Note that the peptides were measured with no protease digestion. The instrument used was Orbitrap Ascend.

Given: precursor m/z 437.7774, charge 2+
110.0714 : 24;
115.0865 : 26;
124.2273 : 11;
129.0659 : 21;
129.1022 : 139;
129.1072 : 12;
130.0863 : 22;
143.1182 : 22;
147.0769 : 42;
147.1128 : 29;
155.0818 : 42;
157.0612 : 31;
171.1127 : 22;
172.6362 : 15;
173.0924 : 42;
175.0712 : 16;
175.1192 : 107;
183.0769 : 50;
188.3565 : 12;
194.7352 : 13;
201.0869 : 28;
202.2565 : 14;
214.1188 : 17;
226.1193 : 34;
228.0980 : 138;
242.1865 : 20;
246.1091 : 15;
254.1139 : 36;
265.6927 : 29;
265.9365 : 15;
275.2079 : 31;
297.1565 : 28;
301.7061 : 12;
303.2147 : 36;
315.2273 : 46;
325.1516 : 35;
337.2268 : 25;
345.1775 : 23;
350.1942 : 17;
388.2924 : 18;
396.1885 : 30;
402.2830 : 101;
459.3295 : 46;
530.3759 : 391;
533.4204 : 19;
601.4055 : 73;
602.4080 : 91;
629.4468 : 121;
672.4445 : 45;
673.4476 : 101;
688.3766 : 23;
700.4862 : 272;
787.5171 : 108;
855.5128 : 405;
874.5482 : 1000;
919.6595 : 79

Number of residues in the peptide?
It has 8 residues.

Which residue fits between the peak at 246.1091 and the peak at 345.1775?
Observed difference: 99.0684. Matching residue: valine (V). Residue mass: 99.0684.

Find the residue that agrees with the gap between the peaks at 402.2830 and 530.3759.
The spacing comes out at 128.0929. That corresponds to lysine (K), residue mass 128.0950.

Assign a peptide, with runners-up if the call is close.
SSAVKVKR, almost certain, 99%

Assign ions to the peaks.
  175.1192 y1
  303.2147 y2
  402.2830 y3
  530.3759 y4
  265.6927 y4^2
  629.4468 y5
  315.2273 y5^2
  700.4862 y6
  787.5171 y7
  175.0712 b2
  246.1091 b3
  345.1775 b4
  157.0612 b2-18
  228.0980 b3-18
  147.0769 a2
  874.5482 precursor
Probable co-eluting peptide: EAAAAALKK (2+, m/z 436.76): y1 147.1128, b2 201.0869, y2 275.2079, y3 388.2924, y4 459.3295, y6 601.4055, y7 672.4445